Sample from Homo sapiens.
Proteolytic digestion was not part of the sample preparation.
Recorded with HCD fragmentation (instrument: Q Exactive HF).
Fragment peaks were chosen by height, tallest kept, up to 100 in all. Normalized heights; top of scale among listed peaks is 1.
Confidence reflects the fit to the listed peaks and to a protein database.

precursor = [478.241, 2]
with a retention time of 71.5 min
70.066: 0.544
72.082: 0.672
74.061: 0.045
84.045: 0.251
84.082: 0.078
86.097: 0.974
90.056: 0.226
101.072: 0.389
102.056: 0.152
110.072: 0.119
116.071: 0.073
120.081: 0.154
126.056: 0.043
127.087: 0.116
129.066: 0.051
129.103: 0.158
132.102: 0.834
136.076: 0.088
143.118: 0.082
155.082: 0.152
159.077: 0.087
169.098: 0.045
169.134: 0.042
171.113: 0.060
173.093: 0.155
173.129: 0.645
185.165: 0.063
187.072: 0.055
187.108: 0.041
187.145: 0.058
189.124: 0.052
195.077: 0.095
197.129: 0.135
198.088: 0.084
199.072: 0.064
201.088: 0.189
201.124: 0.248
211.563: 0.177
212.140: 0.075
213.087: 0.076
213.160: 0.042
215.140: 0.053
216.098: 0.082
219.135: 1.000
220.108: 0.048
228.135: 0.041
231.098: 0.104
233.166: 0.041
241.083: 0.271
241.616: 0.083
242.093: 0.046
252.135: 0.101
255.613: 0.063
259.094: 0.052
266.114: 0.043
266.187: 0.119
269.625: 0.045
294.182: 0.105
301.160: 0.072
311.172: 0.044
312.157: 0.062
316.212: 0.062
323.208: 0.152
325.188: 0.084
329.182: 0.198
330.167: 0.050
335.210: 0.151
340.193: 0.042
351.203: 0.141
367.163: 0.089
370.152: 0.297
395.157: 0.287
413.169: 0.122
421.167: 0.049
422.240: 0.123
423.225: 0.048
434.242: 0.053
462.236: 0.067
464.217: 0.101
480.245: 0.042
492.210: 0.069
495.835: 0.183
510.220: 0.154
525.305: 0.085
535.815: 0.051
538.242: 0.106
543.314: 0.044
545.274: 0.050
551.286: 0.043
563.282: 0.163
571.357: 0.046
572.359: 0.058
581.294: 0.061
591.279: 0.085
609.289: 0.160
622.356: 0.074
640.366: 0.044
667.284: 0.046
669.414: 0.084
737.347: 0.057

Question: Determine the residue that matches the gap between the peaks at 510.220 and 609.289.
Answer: The gap is 99.069, which matches valine (V), residue mass 99.068.

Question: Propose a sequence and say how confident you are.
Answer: EEGPPVQSL - 99%

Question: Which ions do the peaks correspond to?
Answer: 70.066: imm(P) | 72.082: imm(V) | 84.045: imm(E-H2O) | 86.097: imm(L/I) | 101.072: imm(Q) | 102.056: a1 | 127.087: internal GP-CO | 132.102: y1 | 155.082: internal GP | 159.077: internal EG-CO | 169.134: internal PV-CO | 187.072: internal EG | 197.129: internal PV | 198.088: internal QS-H2O | 201.124: y2-H2O | 216.098: internal QS | 219.135: y2 | 228.135: internal VQ | 231.098: a2 | 241.083: b2-H2O | 252.135: internal GPP | 259.094: b2 | 294.182: internal PPV | 325.188: internal PVQ | 329.182: y3-H2O | 330.167: y3-NH3 | 351.203: internal GPPV | 395.157: b4-H2O | 413.169: b4 | 422.240: internal PPVQ | 492.210: b5-H2O | 510.220: b5 | 525.305: y5-H2O | 543.314: y5 | 581.294: a6 | 591.279: b6-H2O | 609.289: b6 | 622.356: y6-H2O | 640.366: y6 | 737.347: b7

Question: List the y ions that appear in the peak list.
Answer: y1, y2, y5 and y6.

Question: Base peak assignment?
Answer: The peak at m/z 219.135 belongs to y2, i.e. the last 2 residues (SL), charge 1+.

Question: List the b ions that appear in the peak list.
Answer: b2, b4, b5, b6 and b7.